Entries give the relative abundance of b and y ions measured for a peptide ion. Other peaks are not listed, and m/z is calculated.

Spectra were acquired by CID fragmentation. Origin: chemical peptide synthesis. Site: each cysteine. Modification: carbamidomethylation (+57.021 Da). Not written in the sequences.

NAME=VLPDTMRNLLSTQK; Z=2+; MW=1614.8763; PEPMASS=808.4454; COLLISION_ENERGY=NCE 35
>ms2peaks
275.1714[1](y2)  310.2125[1](b3)  376.2191[4](y3)
402.2347[1](y7++)  407.2180[1](b7++)  425.2395[1](b4)
463.2511[9](y4)  464.2395[2](b8++)  480.2853[1](y8++)
520.7815[1](b9++)  526.2871[1](b5)  545.8055[1](y9++)
576.3351[5](y5)  577.3235[2](b10++)  596.3293[21](y10++)
620.8395[4](b11++)  653.8428[1](y11++)  657.3276[1](b6)
671.3634[1](b12++)  689.4192[2](y6)  702.3692[100](y12++)
735.3927[1](b13++)  758.9113[11](y13++)  803.4622[1](y7)
813.4287[1](b7)  927.4717[2](b8)  959.5632[2](y8)
1040.5558[7](b9)  1090.6038[2](y9)  1153.6398[22](b10)
1191.6514[2](y10)  1240.6719[7](b11)  1306.6783[1](y11)
1341.7195[6](b12)  1403.7311[9](y12)  1469.7781[5](b13)
$$$$

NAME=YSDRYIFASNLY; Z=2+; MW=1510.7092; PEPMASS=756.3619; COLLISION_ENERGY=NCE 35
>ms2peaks
251.1026[1](b2)  295.1652[5](y2)  366.1296[1](b3)
399.6927[1](b6++)  409.2082[2](y3)  473.2269[1](b7++)
496.2402[7](y4)  508.7455[2](b8++)  522.2307[2](b4)
552.2615[1](b9++)  567.2773[5](y5)  573.8007[1](y9++)
609.2829[25](b10++)  665.8250[100](b11++)  674.8303[1](y11++)
685.2940[3](b5)  714.3457[17](y6)  798.3781[34](b6)
827.4298[2](y7)  945.4465[21](b7)  990.4931[1](y8)
1016.4836[29](b8)  1103.5156[11](b9)  1146.5942[1](y9)
1217.5586[13](b10)  1261.6212[1](y10)  1330.6426[2](b11)
1348.6532[1](y11)
$$$$

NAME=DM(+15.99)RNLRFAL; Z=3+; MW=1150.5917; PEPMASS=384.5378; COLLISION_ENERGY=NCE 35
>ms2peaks
132.1019[6](y1)  203.1390[1](y2)  210.0890[1](b3++)
263.0696[1](b2)  267.1105[1](b4++)  310.2000[2](y5++)
323.6525[3](b5++)  350.2074[2](y3)  367.2214[2](y6++)
401.7031[8](b6++)  419.1707[1](b3)  445.2720[4](y7++)
475.2373[6](b7++)  506.3085[5](y4)  510.7558[100](b8++)
518.7897[1](y8++)  533.2137[1](b4)  619.3926[1](y5)
646.2977[1](b5)  733.4355[1](y6)
$$$$

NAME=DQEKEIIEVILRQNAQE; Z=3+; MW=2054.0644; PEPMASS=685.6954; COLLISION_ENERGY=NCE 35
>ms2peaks
244.0928[1](b2)  251.1188[1](b4++)  276.1190[8](y2)
347.1561[4](y3)  372.1821[1](b6++)  373.1354[1](b3)
373.1830[1](y6++)  429.7250[1](y7++)  461.1991[4](y4)
486.2671[3](y8++)  493.2455[5](b8++)  501.2303[1](b4)
535.8013[1](y9++)  542.7797[23](b9++)  589.2576[8](y5)
599.3217[22](b10++)  630.2729[3](b5)  655.8638[22](b11++)
713.4066[2](y12++)  733.9143[43](b12++)  743.3570[2](b6)
745.3588[12](y6)  777.9279[1](y13++)  797.9436[37](b13++)
854.9650[49](b14++)  856.4411[10](b7)  858.4428[10](y7)
890.4836[100](b15++)  906.4967[2](y15++)  954.5129[91](b16++)
970.5260[1](y16++)  971.5269[4](y8)  985.4836[5](b8)
1070.5953[1](y9)  1084.5521[7](b9)  1197.6361[3](b10)
1199.6378[1](y10)  1310.7202[1](b11)  1466.8213[1](b12)
$$$$

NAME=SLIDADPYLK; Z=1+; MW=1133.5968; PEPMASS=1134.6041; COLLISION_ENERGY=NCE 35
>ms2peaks
423.2602[2](y3)  429.2344[1](b4)  500.2715[1](b5)
520.3130[100](y4)  615.2985[4](b6)  635.3399[4](y5)
706.3770[16](y6)  712.3512[1](b7)  821.4039[6](y7)
875.4146[14](b8)  934.4880[5](y8)  988.4986[18](b9)
1047.5721[1](y9)
$$$$

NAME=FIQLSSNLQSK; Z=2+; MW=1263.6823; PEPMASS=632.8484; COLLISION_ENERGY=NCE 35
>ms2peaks
234.1448[21](y2)  261.1598[20](b2)  362.2034[16](y3)
382.2009[2](y7++)  389.2183[67](b3)  475.2875[16](y4)
502.3024[97](b4)  502.7722[97](y9++)  559.3142[7](y10++)
589.3304[50](y5)  589.3344[50](b5)  676.3624[62](y6)
676.3665[62](b6)  763.3945[100](y7)  790.4094[6](b7)
876.4785[78](y8)  903.4935[16](b8)  1004.5371[52](y9)
1031.5520[27](b9)  1117.6212[1](y10)  1118.5841[9](b10)
$$$$

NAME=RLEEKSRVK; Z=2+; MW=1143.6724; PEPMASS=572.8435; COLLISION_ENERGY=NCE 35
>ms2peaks
245.1608[1](y4++)  246.1812[3](y2)  264.6425[1](b4++)
270.1924[7](b2)  309.2083[2](y5++)  372.2060[9](b6++)
373.7296[6](y6++)  399.2350[29](b3)  402.2823[4](y3)
438.2509[5](y7++)  450.2565[100](b7++)  489.3144[24](y4)
494.7929[23](y8++)  528.2776[73](b4)  617.4093[33](y5)
656.3726[11](b5)  743.4046[8](b6)  746.4519[35](y6)
875.4945[7](y7)  899.5057[3](b7)  988.5786[18](y8)
998.5742[15](b8)
$$$$

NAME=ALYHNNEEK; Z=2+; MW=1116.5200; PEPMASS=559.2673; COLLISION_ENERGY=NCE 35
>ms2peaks
185.1284[11](b2)  243.1290[15](b4++)  260.1241[4](y4++)
276.1554[23](y2)  300.1505[6](b5++)  317.1456[6](y5++)
348.1918[11](b3)  357.1719[7](b6++)  385.6750[33](y6++)
405.1980[3](y3)  421.6932[1](b7++)  467.2067[100](y7++)
485.2507[23](b4)  486.2145[29](b8++)  519.2409[57](y4)
523.7487[32](y8++)  599.2936[10](b5)  633.2839[28](y5)
713.3365[3](b6)  770.3428[39](y6)  842.3792[47](b7)
933.4061[26](y7)  971.4218[26](b8)
$$$$

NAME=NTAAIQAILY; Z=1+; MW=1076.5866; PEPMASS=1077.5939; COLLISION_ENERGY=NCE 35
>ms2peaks
358.1721[2](b4)  408.2493[1](y3)  471.2562[4](b5)
479.2864[1](y4)  599.3148[4](b6)  607.3450[6](y5)
670.3519[19](b7)  720.4291[3](y6)  783.4359[64](b8)
791.4662[1](y7)  862.5033[5](y8)  896.5200[100](b9)
963.5510[1](y9)
$$$$

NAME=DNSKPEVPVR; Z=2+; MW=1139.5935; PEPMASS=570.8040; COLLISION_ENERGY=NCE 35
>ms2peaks
175.1190[2](y1)  230.0771[5](b2)  274.1874[1](y2)
300.1792[2](y5++)  317.1092[5](b3)  336.1534[1](b6++)
348.7056[2](y6++)  371.2401[8](y3)  412.7531[6](y7++)
434.2140[1](b8++)  445.2041[3](b4)  456.2691[5](y8++)
470.3085[15](y4)  513.2905[27](y9++)  542.2569[4](b5)
599.3511[4](y5)  671.2995[4](b6)  696.4039[100](y6)
770.3679[3](b7)  824.4988[3](y7)  867.4207[1](b8)
911.5309[2](y8)  966.4891[3](b9)  1025.5739[1](y9)
$$$$